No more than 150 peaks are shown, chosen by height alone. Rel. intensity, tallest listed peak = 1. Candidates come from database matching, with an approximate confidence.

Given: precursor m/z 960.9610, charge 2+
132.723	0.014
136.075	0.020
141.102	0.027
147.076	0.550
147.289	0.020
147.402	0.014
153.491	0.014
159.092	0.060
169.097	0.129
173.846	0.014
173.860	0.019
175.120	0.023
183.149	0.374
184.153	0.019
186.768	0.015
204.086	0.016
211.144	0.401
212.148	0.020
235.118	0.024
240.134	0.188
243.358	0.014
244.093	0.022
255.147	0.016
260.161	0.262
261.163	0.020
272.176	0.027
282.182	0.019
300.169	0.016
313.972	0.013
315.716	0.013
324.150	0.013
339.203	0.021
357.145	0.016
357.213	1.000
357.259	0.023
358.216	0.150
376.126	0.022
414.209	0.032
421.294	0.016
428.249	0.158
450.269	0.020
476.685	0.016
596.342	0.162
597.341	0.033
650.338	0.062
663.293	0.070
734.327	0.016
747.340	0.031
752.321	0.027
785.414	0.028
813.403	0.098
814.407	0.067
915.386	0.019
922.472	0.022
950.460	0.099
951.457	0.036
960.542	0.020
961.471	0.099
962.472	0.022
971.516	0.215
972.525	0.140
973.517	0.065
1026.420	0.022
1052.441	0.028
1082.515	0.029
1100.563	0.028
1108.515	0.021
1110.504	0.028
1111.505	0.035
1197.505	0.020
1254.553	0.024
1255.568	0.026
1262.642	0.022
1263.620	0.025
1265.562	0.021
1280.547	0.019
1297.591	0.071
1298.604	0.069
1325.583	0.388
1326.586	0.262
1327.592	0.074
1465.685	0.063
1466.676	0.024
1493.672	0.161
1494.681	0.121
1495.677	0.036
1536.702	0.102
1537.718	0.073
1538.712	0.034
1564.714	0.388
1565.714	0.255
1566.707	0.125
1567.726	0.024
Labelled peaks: 147.076: y1 +Q, 260.161: y2 +L, 357.213: y3 +P, 428.249: y4 +A, 596.342: y6 +PA, 1108.515: y11, 300.169: b2 +WL, 414.209: b3 +N, 650.338: b5 +VH, 813.403: b6 +Y, 950.460: b7 +H, 1110.504: b8 +C(cam), 1197.505: b9 +S, 1254.553: b10 +G, 1325.583: b11 +A, 663.293: b11++, 1493.672: b13 +PA, 747.340: b13++, 1564.714: b14 +A, 339.203: y3-H2O, 272.176: a2, 785.414: a6, 922.472: a7, 1297.591: a11, 1465.685: a13, 141.102: int(AP-CO), 169.097: int(AP), 183.149: int(PL-CO), 211.144: int(PL), 240.134: int(APA), 282.182: int(APL), 376.126: int(C(cam)SGA), 450.269: int(PAAPL), 136.075: imm. Y, 159.092: imm. W, 184.153: int(PL-CO) isotope, 212.148: int(PL) isotope, 261.163: y2 isotope, 358.216: y3 isotope, 597.341: y6 isotope, 814.407: b6 isotope, 951.457: b7 isotope, 1111.505: b8 isotope, 1298.604: a11 isotope, 1326.586: b11 isotope, 1327.592: b11 2nd isotope, 1466.676: a13 isotope, 1494.681: b13 isotope, 1495.677: b13 2nd isotope, 1565.714: b14 isotope, 1566.707: b14 2nd isotope
Top candidate: WLNVHYHC(cam)SGAPAAPLQ
Confidence: 0.99
Molecular formula: C87H125N25O23S
Mass error: -1.4 ppm
Share of listed intensity explained: 82%
Cleavages seen: 13 of 16
Source protein: Calcium/calmodulin-dependent protein kinase type II subunit gamma (Camk2g, Q923T9)
Organism: Mus musculus
Residues the ladder does not order: W1-L2, V4-H5, P12-A13

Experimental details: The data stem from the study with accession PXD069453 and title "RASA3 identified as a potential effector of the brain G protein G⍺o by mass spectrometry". Organism: Mus musculus. Sample details: material: whole brain lysate immunoprecipitate; treatment: anti-Gαo IP, GTPγS; dose: 100 µM nucleotide; extract: gel plug in-gel tryptic digest. Peptides were produced with trypsin as the protease. Instrument: Q Exactive Plus (fragmentation by HCD).